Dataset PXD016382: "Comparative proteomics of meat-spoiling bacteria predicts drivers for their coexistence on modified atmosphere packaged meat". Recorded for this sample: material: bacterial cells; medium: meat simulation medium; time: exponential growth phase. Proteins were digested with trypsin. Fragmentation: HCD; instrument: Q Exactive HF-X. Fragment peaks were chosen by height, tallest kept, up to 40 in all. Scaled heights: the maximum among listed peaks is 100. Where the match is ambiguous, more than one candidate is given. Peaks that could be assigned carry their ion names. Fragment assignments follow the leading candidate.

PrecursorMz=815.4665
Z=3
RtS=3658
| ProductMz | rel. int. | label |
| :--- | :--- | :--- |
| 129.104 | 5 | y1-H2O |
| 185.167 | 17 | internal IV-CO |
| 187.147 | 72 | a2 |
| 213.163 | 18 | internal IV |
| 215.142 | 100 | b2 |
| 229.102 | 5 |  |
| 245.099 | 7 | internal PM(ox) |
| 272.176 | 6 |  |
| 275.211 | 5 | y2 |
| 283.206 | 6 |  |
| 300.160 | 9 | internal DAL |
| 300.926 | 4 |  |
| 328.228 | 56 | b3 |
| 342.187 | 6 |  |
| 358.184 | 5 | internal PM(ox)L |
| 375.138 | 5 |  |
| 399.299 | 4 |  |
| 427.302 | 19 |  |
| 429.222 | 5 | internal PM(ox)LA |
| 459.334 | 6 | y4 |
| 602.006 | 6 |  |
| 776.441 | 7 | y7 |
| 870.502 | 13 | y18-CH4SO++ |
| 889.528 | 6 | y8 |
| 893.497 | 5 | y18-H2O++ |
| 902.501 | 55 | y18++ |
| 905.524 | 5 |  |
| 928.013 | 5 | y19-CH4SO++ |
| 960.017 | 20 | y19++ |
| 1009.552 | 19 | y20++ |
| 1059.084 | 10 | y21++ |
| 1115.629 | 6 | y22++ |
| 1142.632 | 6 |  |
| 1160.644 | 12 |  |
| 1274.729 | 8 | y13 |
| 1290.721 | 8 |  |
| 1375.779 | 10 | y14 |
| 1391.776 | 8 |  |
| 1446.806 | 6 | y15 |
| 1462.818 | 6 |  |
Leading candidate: TLIVVDPM(ox)LATGGSAILAMDALKK (85%); TLIVVDPMLATGGSAILAM(ox)DALKK (15%)
Mods: oxidation on M8; Monoisotopic mass: 2443.3430 Da; Error: +14.2 ppm; Share of listed intensity explained: 82%; Bonds covered: 12 of 23; Protein match: Uracil phosphoribosyltransferase (upp, A0A2X0SG18); Residues: 128-151; Observed mass: 2443.378 Da